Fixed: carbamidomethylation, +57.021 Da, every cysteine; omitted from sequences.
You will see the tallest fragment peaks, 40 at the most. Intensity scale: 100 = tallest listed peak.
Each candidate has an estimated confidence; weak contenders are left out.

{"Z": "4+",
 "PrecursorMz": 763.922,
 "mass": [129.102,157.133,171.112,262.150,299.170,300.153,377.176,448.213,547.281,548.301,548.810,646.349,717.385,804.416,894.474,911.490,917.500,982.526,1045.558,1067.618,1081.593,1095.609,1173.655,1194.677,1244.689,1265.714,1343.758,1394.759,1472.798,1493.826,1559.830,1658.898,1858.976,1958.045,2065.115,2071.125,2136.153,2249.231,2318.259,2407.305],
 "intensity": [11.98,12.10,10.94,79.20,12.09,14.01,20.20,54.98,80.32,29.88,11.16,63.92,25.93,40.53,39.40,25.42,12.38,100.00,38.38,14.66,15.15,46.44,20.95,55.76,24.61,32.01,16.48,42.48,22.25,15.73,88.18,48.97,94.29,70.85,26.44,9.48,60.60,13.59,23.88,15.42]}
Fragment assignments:
* 157.133 = a2+
* 171.112 = int. VA
* 262.150 = y2+
* 299.170 = b3+
* 300.153 = int. VAE
* 377.176 = y3+
* 448.213 = y4+
* 547.281 = y5+
* 646.349 = y6+
* 717.385 = y7+
* 804.416 = y8+
* 894.474 = y18++
* 911.490 = b8+
* 917.500 = y9+
* 982.526 = b9+
* 1045.558 = y11+
* 1067.618 = a10+
* 1095.609 = b10+
* 1173.655 = y12+
* 1194.677 = b11+
* 1244.689 = y13+
* 1265.714 = b12+
* 1343.758 = y14+
* 1394.759 = b13+
* 1472.798 = y15+
* 1493.826 = b14+
* 1559.830 = y16+
* 1658.898 = y17+
* 1858.976 = y19+
* 1958.045 = y20+
* 2065.115 = b20+
* 2071.125 = y21+
* 2136.153 = b21+
* 2249.231 = b22+
* 2318.259 = b23-H2O+
* 2407.305 = b24+
Peptide call: ALNLQDKQAIVAEVSEVAKGALSAVVADSR
Confidence in the match: 99%
Alternative assignments: n/a
Modifications: none; Molecular formula: C131H226N38O45; Share of listed intensity explained: 95%; Protein: Large ribosomal subunit protein uL10 (rplJ, P0A7J5); Position in protein: 2-31; Protein's organism: Escherichia coli; Measured neutral mass: 3051.659 Da

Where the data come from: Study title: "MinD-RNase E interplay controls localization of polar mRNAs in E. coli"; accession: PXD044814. The specimen is from Escherichia coli. Sample details: strain: chi1488 (minicell-producing); material: minicells (cell poles); extract: anti-GFP pull-down of MS2-GFP-bound RNA, on-bead tryptic digest. Digestion of the proteins employed trypsin. The mass spectrometer used for acquisition was Q Exactive Plus. Peaks come from MaxQuant's processed lists, in which most multiply charged fragments are given as 1+.